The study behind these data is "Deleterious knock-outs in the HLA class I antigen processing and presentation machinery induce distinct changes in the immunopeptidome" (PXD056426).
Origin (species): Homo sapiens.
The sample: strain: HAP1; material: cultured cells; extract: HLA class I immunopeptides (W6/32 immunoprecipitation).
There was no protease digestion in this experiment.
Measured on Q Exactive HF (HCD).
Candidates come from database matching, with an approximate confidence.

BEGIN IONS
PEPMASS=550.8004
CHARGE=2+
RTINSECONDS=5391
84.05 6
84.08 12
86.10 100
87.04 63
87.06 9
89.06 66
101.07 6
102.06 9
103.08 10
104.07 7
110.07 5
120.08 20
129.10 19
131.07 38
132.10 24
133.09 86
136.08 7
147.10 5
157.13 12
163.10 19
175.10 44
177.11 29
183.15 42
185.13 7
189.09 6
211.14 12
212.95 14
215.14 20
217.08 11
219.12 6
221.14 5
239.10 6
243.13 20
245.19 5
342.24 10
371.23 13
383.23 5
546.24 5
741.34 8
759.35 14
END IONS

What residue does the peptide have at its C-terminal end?
Leucine or isoleucine, i.e. L/I.

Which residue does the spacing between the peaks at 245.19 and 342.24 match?
Taking the difference yields 97.05, in agreement with proline (P), residue mass 97.05.

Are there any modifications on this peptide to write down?
No reportable modification.

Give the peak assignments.
132.10 (y1), 245.19 (y2), 342.24 (y3), 243.13 (b2), 546.24 (b5), 759.35 (b7), 741.34 (b7-H2O), 215.14 (a2), 84.05 (Imm-E-H2O), 86.10 (Imm-L/I), 87.06 (Imm-N), 102.06 (Imm-E)

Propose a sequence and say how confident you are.
LESESVNPIL (confidence 99%)

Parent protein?
Abnormal spindle-like microcephaly-associated protein (ASPM, Q8IZT6), residues 382 to 391.